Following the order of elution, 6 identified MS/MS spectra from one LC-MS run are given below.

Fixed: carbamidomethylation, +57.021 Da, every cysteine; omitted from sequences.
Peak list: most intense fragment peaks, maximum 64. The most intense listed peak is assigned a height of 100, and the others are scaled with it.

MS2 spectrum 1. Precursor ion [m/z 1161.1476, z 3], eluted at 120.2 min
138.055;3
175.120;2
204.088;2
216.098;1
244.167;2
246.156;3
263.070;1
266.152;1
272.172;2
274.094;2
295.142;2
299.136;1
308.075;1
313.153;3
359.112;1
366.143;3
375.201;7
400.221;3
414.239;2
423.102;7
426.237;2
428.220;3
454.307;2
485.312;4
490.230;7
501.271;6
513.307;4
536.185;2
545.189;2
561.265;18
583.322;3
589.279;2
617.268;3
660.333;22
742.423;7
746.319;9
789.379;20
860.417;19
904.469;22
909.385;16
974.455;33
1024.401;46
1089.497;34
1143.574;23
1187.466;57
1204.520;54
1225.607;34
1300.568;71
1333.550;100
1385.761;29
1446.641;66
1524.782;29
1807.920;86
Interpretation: NTTYHEYDYLCM[Oxidation]DPSQLEDDNAEVADEAR selected as M+1 (prob. 98%)
Modifications: oxidation on M12
Observed mass: 3480.421 Da (M+1 peak)
Fragment assignments:
ion	m/z
y1	175.120
b2	216.098
y2	246.156
internal M[Oxidation]D	263.070
internal PSQ-18	295.142
b3-18	299.136
internal CM[Oxidation]	308.075
internal PSQ	313.153
y3	375.201
internal CM[Oxidation]D	423.102
internal PSQL	426.237
y4	490.230
internal LCM[Oxidation]D	536.185
y5	561.265
a5	589.279
b5	617.268
y6	660.333
b6	746.319
y7	789.379
y8	860.417
b7	909.385
y9	974.455
b8	1024.401
y10	1089.497
b9	1187.466
y11	1204.520
b10	1300.568
y12	1333.550
y13	1446.641

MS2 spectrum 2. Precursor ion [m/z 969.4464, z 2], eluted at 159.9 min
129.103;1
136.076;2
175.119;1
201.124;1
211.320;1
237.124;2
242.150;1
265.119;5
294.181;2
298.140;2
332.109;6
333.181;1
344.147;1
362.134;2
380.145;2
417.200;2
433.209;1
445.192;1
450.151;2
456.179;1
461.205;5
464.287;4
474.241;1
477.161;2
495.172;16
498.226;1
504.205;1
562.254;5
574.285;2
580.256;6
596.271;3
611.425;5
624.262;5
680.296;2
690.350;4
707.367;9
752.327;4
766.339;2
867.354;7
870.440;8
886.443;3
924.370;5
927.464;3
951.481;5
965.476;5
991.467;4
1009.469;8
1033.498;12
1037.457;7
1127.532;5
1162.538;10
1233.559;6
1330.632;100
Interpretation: YTDDIPAEYYQN[Deamidated]GIFK (prob. 99%)
Modifications: deamidation on N12
Error: +2.7 ppm
Observed mass: 1936.878 Da
Fragment assignments:
ion	m/z
y1-18	129.103
imm(Y)	136.076
a2	237.124
b2	265.119
y2	294.181
internal PAE	298.140
internal TDD	332.109
internal DDI	344.147
b3-18	362.134
b3	380.145
internal N[Deamidated]GIF	433.209
internal TDDI	445.192
internal EYY	456.179
internal PAEY	461.205
y4	464.287
b4-18	477.161
b4	495.172
internal PAEYY	624.262
y6-17	690.350
y6	707.367
internal PAEYYQ	752.327
y7	870.440
y8	1033.498
y9	1162.538
y11	1330.632

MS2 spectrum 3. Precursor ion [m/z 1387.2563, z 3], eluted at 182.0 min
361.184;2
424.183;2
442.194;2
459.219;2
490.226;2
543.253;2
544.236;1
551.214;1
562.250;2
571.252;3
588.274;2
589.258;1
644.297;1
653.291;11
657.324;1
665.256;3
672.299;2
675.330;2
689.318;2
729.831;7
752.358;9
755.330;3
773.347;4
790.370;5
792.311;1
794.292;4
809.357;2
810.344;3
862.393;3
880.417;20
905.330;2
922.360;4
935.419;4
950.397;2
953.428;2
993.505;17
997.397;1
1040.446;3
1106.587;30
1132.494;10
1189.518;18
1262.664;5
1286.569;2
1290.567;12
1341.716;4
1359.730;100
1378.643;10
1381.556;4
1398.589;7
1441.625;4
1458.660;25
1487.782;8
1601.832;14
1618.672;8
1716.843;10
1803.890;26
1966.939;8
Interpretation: DPTFTLDCSSDGIM[Oxidation]QPASFTTSYCPATGPLQENCDEK selected as M+3 (prob. 85%); alternatively DPTFTLDCSSDGIM[Oxidation]Q[Deamidated]PASFTTSYCPATGPLQENCDEK selected as M+2 (prob. 5%)
Modifications: oxidation on M14
Observed mass: 4158.747 Da (M+3 peak)
Fragment assignments under the best match:
ion	m/z
b5-18	544.236
y4	551.214
b5	562.250
b6-18	657.324
y5	665.256
y12-18^2	672.299
b6	675.330
y13^2	729.831
b7	790.370
y6	794.292
y7-17	905.330
y7	922.360
b8	950.397
y9	1132.494
y10	1189.518
y11	1290.567
y13-17	1441.625
y13	1458.660
y14	1618.672

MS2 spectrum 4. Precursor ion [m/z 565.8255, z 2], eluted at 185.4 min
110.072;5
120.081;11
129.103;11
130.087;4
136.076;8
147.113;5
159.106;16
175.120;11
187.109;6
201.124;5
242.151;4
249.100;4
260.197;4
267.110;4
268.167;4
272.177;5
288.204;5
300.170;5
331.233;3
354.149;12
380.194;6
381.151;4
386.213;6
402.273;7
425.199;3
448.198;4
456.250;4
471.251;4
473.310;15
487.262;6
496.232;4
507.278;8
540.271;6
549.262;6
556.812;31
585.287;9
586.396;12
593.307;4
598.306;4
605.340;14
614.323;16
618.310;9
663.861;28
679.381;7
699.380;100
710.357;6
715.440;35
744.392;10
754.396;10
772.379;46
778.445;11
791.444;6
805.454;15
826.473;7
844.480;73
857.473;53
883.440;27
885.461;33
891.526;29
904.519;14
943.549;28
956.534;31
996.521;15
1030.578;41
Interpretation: VSVEELAAALK selected as M+1 (prob. 90%)
Modifications: none
Observed mass: 1129.636 Da (M+1 peak)
Fragment assignments:
ion	m/z
y1-18	129.103
y1-17	130.087
y1	147.113
b2	187.109
y2	260.197
b3-18	268.167
y3	331.233
y4	402.273
y5	473.310
y10-17^2	507.278
parent-17^2	556.812
y6	586.396
y7	715.440
y8-18	826.473
y8	844.480
y9	943.549
y10	1030.578

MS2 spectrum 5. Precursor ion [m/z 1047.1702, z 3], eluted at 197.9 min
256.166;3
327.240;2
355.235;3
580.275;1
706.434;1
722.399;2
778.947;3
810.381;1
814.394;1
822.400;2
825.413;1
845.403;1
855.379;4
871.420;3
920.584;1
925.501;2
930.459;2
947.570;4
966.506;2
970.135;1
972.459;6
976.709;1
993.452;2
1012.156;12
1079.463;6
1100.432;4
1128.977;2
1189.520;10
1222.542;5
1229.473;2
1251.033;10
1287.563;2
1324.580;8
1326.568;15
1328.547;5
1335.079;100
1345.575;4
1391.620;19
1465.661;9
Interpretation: LAAVLPAGSTVTACDRNDVENCIEEFER selected as M+3 (prob. 90%)
Modifications: only the fixed ones
Observed mass: 3138.489 Da (M+3 peak)
Fragment assignments:
ion	m/z
b3	256.166
a4	327.240
b4	355.235
y4	580.275
y6	822.400
y13^2	855.379
y20^2	1222.542
y21^2	1251.033
y10	1324.580
y23-17^2	1326.568
y23^2	1335.079
y24^2	1391.620

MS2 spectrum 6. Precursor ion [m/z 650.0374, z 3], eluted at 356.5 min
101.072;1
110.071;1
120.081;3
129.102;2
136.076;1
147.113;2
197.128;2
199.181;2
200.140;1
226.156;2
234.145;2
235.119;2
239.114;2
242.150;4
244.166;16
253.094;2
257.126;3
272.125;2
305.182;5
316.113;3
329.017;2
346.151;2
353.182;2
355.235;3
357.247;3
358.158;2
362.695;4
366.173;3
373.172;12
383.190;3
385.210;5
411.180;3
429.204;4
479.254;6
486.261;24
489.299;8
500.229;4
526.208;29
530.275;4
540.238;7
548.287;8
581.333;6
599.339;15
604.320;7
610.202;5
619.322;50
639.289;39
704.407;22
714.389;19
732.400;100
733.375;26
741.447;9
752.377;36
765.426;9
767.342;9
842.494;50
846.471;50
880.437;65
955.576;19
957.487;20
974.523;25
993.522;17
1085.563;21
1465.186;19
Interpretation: ICHDILQLLTDK[Formyl]LIPK (prob. 90%)
Modifications: formylation on K12
Error: +2.1 ppm
Observed mass: 1947.090 Da
Fragment assignments:
ion	m/z
imm(Q)	101.072
imm(H)	110.071
y1-18	129.102
y1	147.113
y2-18	226.156
y2	244.166
internal ILQ	355.235
y3	357.247
internal TDK[Formyl]	373.172
a3	383.190
internal DK[Formyl]L	385.210
b3	411.180
b4	526.208
b10^2	604.320
b5	639.289
y6	741.447
b6	752.377
y7	842.494
b7	880.437
y8	955.576
b8	993.522

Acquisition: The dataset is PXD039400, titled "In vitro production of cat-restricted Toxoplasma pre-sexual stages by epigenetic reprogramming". The study's record names Homo sapiens and Toxoplasma gondii RH. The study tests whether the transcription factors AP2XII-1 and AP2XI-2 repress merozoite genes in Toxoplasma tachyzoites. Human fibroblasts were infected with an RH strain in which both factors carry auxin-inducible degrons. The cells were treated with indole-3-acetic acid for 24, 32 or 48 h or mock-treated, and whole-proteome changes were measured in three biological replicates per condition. Sample conditions: strain: RH AP2XII-1 mAID / AP2XI-2 mAID; material: infected human foreskin fibroblast cells; genotype: AP2XII-1 and AP2XI-2 conditional double knockdown (auxin-inducible degron); treatment: indole-3-acetic acid (AP2 depletion); time: 48 h; medium: DMEM with 10% fetal bovine serum. Protein cleavage by trypsin. The peptides were measured on Q Exactive HF.